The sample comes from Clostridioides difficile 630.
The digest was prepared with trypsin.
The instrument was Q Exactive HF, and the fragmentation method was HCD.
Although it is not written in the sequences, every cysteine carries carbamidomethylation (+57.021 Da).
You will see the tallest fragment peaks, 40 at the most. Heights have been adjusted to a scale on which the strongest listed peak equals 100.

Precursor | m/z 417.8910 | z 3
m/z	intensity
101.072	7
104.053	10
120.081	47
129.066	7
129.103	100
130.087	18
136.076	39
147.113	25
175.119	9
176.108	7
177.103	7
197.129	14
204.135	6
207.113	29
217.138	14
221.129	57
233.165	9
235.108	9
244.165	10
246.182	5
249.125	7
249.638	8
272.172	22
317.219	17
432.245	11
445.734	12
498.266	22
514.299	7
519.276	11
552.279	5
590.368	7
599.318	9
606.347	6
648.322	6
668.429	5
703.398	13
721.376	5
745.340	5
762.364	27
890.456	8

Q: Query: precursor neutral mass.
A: Multiplying (m/z − 1.00728) by 3 gives a neutral mass of 1250.651 Da.

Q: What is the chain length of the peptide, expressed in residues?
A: It has 11 residues.

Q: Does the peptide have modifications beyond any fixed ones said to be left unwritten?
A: Yes. Modification list: deamidation on N8.

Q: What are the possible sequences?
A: TFIKNESN[Deamidated]GIK 99%

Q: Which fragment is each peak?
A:
147.113 → y1
317.219 → y3
432.245 → y4
519.276 → y5
648.322 → y6
762.364 → y7
890.456 → y8
445.734 → y8++
249.125 → b2
129.103 → y1-H2O
130.087 → y1-NH3
745.340 → y7-NH3
221.129 → a2
120.081 → immonium F

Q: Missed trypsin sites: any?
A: 1 missed: after K4.

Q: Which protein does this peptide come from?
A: UDP-N-acetylmuramoyl-tripeptide--D-alanyl-D-alanine ligase (murF, Q182Y9), residues 66 to 76.